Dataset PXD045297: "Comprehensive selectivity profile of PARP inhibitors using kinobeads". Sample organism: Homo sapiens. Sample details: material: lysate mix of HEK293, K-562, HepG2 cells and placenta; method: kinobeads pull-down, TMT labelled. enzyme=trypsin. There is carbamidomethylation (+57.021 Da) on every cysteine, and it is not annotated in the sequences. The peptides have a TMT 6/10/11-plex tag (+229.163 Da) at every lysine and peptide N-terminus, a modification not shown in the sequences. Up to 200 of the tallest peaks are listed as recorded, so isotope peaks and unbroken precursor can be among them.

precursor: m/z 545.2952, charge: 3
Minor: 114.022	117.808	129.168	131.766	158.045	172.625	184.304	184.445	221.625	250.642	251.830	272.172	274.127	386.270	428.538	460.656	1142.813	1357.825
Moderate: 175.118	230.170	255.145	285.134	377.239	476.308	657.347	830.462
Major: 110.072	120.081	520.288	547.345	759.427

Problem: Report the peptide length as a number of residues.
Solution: Peptide length = 12 residues.

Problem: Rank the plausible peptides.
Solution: FVAPDAFHFTPR
Confidence in the match: firm

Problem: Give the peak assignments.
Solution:
y1	175.118
y2	272.172
y4	520.288
y5	657.347
b1	377.239
b2	476.308
b3	547.345
b5	759.427
b6	830.462
y2-NH3	255.145
internal FH	285.134
imm. H	110.072
imm. F	120.081
tag ion	230.170

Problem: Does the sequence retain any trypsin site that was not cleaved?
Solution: None.

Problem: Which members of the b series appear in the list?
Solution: b1, b2, b3, b5 and b6.

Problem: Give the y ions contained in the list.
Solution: y1, y2, y4 and y5.

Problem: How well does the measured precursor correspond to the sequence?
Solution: Error in ppm: +1.4 (calculated m/z 545.2945).